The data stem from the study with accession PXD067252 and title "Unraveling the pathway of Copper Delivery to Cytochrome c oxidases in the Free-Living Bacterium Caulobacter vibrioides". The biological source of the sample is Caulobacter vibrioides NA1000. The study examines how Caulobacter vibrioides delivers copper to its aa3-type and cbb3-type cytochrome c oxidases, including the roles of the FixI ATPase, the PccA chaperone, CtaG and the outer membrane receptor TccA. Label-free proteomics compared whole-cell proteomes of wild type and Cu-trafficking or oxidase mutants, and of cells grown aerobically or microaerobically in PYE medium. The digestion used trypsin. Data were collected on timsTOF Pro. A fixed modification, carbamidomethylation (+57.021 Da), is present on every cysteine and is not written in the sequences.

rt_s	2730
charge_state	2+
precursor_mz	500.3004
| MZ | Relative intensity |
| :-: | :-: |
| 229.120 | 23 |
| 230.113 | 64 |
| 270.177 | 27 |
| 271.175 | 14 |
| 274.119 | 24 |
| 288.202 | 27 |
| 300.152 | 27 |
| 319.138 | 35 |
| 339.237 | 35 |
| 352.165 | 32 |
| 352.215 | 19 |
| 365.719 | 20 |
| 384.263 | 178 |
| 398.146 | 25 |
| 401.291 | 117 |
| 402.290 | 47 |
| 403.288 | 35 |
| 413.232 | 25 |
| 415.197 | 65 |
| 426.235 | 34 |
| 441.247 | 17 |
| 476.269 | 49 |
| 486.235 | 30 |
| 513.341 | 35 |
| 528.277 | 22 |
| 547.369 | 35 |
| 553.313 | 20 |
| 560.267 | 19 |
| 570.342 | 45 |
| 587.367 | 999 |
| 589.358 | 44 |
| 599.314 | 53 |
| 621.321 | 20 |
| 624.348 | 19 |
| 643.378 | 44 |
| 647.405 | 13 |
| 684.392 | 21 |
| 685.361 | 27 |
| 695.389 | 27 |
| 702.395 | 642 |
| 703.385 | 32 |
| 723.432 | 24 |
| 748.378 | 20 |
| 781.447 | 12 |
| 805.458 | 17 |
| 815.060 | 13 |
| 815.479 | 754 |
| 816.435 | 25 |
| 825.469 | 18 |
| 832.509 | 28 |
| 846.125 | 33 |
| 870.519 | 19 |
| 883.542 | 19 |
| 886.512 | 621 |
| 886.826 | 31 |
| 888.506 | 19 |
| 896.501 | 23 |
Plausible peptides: {"IALDWLLR": "99%"}
Mods: none
Molecular formula: C48H78N12O11
Precursor mass error: -5.1 ppm
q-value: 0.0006
Protein: TonB-dependent outer membrane receptor (CCNA_01034, A0A0H3C8G9)
Taxon: Caulobacter vibrioides
Precursor neutral mass: 998.586 Da
Order not fixed by the main ion series: L7-R8
Matched peaks: y4 at 587.37; y6 at 815.48; y5 at 702.40; y7 at 886.51; y3-NH3 at 384.26; y3 at 401.29; int. LDW at 415.20; b5 at 599.31; y4-NH3 at 570.34; int. ALDW at 486.24; int. ALD at 300.15; y2 at 288.20; y5-NH3 at 685.36; b4 at 413.23; int. LD at 229.12; y5-H2O at 684.39; y2-NH3 at 271.18